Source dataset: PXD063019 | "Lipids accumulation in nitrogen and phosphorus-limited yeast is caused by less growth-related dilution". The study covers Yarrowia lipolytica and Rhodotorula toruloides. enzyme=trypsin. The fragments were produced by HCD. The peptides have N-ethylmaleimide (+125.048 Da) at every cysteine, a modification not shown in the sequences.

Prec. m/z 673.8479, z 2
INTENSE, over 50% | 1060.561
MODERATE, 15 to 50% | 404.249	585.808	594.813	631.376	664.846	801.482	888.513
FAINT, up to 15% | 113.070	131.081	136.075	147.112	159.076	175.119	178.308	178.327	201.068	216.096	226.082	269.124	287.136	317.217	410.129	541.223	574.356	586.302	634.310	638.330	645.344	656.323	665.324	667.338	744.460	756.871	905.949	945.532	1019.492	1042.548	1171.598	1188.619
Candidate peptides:
- ASQN(deam)GSGLGGISGLK (99%)
PTMs: deamidation on N4
Calculated mass: 1345.6838 Da
Precursor mass error: -1.9 ppm
Explained intensity: 82%
Neutral mass: 1345.681 Da
Order not fixed by the main ion series: G10-I11, G13-L14
Fragment assignments:
131.081: a2
147.112: y1
159.076: b2
216.096: int(SQ)
269.124: b3-H2O
287.136: b3
317.217: y3
404.249: y4
574.356: y6
585.808: y13-H2O++
586.302: y13-NH3++
594.813: y13++
631.376: y7
638.330: y14++
664.846: precursor-H2O++
744.460: y8
801.482: y9
888.513: y10
945.532: y11
1042.548: y12-H2O
1060.561: y12
1171.598: y13-NH3
1188.619: y13